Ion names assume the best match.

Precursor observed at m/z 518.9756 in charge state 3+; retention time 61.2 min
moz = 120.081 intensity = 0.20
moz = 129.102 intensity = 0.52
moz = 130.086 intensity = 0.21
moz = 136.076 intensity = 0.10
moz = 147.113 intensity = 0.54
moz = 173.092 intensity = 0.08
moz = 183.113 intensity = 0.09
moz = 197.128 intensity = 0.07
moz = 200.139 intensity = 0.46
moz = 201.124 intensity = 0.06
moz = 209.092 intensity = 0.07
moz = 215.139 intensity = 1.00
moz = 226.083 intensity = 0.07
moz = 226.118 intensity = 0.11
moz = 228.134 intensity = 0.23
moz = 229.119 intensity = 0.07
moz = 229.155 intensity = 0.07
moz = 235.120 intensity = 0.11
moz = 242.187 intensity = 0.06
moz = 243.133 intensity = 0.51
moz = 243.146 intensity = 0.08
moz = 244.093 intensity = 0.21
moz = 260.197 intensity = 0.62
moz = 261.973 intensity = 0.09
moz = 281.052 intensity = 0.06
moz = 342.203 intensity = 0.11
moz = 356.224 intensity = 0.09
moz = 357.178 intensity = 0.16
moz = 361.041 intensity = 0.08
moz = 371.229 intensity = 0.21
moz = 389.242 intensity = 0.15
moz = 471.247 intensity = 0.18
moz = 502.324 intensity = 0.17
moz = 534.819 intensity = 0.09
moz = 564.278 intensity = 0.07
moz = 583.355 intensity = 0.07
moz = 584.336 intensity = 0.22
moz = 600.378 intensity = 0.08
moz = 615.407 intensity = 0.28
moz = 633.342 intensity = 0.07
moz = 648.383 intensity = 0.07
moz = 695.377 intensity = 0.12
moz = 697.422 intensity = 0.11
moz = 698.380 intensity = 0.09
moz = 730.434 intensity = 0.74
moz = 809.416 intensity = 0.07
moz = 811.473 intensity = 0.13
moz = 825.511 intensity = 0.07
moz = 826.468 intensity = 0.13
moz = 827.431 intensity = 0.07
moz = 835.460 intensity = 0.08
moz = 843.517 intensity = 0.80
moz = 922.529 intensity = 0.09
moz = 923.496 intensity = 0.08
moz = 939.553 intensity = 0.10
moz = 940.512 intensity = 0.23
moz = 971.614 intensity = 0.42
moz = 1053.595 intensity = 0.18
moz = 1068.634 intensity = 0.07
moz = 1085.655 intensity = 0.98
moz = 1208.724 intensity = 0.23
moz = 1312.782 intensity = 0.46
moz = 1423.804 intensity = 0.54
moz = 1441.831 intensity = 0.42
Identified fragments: y1 +K = 147.11; y2 +I = 260.20; y3 +E = 389.24; y4 +I = 502.32; y5 +L = 615.41; y6 +D = 730.43; y7 +I = 843.52; y8 +K = 971.61; y9 +N = 1085.66; y11 +NI = 1312.78; y12 +E = 1441.83; b2 +LE = 243.13; b3 +N = 357.18; b8 = 940.51; b9 +L = 1053.60; y1-H2O = 129.10; y1-NH3 = 130.09; y2-H2O = 242.19; y3-H2O = 371.23; y7-H2O = 825.51; y9-NH3 = 1068.63; y9-NH3++ = 534.82; y11-NH3++ = 648.38; y12-H2O = 1423.80; b6-NH3 = 695.38; b8-NH3 = 923.50; a2 = 215.14; internal-NI-CO = 200.14; internal-ID-CO = 201.12; internal-EN-H2O = 226.08; internal-NI = 228.13; internal-ID = 229.12; internal-NK = 243.15; internal-EN = 244.09; internal-IDL = 342.20; internal-DLIE = 471.25
Suggested sequence: LENINKIDLIEIK [99%]
Modifications: none; Formula: C70H123N17O22; Calculated monoisotopic mass: 1553.9029 Da; Cleavages seen: 12 of 12; Residues the ladder does not order: none

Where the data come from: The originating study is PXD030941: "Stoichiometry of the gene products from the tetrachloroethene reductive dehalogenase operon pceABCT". Cell-free extracts and soluble and membrane fractions from cultures grown on H2 with tetrachloroethene were analysed by discovery shotgun proteomics. These runs guided peptide selection for a targeted, heavy-peptide quantification. Digestion: trypsin. Data acquired on Orbitrap Exploris 480.